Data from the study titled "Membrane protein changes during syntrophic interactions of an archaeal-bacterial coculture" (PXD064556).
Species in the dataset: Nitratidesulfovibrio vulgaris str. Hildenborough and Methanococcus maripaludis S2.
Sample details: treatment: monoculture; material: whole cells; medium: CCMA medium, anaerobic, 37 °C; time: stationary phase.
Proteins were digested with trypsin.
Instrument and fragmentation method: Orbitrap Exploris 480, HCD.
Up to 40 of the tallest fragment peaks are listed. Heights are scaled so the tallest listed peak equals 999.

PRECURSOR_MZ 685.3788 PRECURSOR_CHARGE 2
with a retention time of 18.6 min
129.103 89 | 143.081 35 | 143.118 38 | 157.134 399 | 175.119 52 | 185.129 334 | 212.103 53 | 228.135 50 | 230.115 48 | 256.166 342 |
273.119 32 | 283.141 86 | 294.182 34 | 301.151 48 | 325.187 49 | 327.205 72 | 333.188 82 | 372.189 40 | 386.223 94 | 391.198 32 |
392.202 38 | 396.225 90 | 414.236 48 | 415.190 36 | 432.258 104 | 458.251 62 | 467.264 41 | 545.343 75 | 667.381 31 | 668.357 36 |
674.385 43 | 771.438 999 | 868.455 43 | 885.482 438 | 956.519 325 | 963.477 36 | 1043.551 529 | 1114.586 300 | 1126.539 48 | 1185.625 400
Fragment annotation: 771.438 -> y(7); 1043.551 -> y(10); 885.482 -> y(8); 1185.625 -> y(12); 157.134 -> a(2); 256.166 -> b(3); 185.129 -> b(2); 956.519 -> y(9); 1114.586 -> y(11); 432.258 -> y(4); 386.223 -> y(7)++; 396.225 -> b(5)-H2O; 283.141 -> int(ANP); 333.188 -> y(3); 545.343 -> y(5); 327.205 -> b(4); 212.103 -> int(NP); 175.119 -> y(1); 230.115 -> int(AAS); 301.151 -> int(AASA); 414.236 -> b(5); 674.385 -> y(6); 868.455 -> y(8)-NH3; 467.264 -> b(6)-H2O; 143.081 -> int(AA); 273.119 -> int(SAN)
ID: AIAASANPEIVSAR
Chance of being right: 0.99
Formula: C58H100N18O20 | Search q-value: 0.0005 | Protein: Large ribosomal subunit protein uL4 (rpl4, P60846) | Residues: 115-128 | Organism: Methanococcus maripaludis | Observed mass: 1368.743 Da | Specificity: one end was not made by the enzyme